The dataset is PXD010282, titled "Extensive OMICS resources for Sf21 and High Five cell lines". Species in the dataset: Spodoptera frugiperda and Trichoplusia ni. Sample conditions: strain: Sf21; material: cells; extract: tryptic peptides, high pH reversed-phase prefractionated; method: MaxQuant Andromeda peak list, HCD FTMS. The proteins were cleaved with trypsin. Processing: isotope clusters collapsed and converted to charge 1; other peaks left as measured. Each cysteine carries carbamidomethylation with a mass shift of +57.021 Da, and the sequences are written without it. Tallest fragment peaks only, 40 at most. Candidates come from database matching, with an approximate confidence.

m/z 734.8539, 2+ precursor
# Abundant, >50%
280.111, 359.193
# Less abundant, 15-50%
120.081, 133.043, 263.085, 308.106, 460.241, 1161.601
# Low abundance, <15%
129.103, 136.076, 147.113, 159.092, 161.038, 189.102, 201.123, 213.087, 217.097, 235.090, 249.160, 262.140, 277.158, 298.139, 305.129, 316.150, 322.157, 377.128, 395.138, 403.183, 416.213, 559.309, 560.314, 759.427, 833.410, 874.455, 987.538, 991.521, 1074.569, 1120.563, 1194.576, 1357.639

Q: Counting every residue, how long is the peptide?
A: Residues: 13.

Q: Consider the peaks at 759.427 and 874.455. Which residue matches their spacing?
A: Gap 115.028: aspartate (D), residue mass 115.027.

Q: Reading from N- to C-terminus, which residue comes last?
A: Lysine, i.e. K.

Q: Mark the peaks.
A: 147.11 y(1) | 262.14 y(2) | 359.19 y(3) | 460.24 y(4) | 559.31 y(5) | 759.43 y(7) | 874.46 y(8) | 987.54 y(9) | 1074.57 y(10) | 1161.60 y(11) | 308.11 b(2) | 395.14 b(3) | 129.10 y(1)-H2O | 377.13 b(3)-H2O | 133.04 a(1) | 280.11 a(2) | 201.12 int. SL | 213.09 int. PD | 298.14 int. SLD-H2O | 316.15 int. SLD | 403.18 int. SSLD | 120.08 imm F

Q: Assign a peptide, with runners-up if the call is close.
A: CFSSLDSIVTPDK
How sure: 99%

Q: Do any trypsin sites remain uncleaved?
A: No missed cleavages.

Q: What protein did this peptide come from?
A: Fanconi anemia group D2 protein (LOC118262539, A0A9R0CUR9, Spodoptera frugiperda), residues 154 to 166 (not unique: other genes encoding it, 1).

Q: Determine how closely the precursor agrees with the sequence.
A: Computed m/z 734.8530, giving +1.2 ppm error.

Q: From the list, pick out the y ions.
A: y1, y2, y3, y4, y5, y7, y8, y9, y10 and y11.